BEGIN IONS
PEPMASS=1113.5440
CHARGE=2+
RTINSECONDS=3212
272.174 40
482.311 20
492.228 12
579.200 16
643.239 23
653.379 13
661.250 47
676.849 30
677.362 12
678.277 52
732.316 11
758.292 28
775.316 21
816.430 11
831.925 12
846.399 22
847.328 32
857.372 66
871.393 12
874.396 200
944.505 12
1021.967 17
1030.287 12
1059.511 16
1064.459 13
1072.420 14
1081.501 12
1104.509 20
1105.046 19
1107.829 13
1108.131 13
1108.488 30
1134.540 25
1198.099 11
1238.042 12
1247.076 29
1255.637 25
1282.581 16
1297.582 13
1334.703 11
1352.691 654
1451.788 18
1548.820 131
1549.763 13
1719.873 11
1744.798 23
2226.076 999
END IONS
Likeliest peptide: VDEYGNPVPPVDQYGNPIPR
Probability correct: 99%
Mods: none; Intensity explained: 87%; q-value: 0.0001; Neutral mass: 2225.073 Da; Residues the ladder does not order: V1-Y4, P10-V11, G15-N16, P17-I18, P19-R20
Explained peaks:
| m/z | ion |
|---|---|
| 272.174 | y(2) |
| 482.311 | y(4) |
| 653.379 | y(6) |
| 661.250 | b(6)-NH3 |
| 676.849 | y(12)(2+) |
| 678.277 | b(6) |
| 758.292 | b(7)-NH3 |
| 775.316 | b(7) |
| 816.430 | y(7) |
| 831.925 | y(15)(2+) |
| 846.399 | a(8) |
| 857.372 | b(8)-NH3 |
| 874.396 | b(8) |
| 944.505 | y(8) |
| 1059.511 | y(9) |
| 1105.046 | precursor-NH3(2+) |
| 1255.637 | y(11) |
| 1282.581 | b(12) |
| 1334.703 | y(12)-H2O |
| 1352.691 | y(12) |
| 1451.788 | y(13) |
| 1548.820 | y(14) |
| 1719.873 | y(16) |
| 1744.798 | b(16) |
| 2226.076 | precursor |

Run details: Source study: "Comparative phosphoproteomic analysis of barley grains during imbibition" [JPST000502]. The sample: organism: Hordeum vulgare; strain: Golden Promise; material: embryo; extract: phosphopeptide enrichment (HAMMOC, titania). Proteins were cut into peptides with trypsin. Acquired on TripleTOF 5600.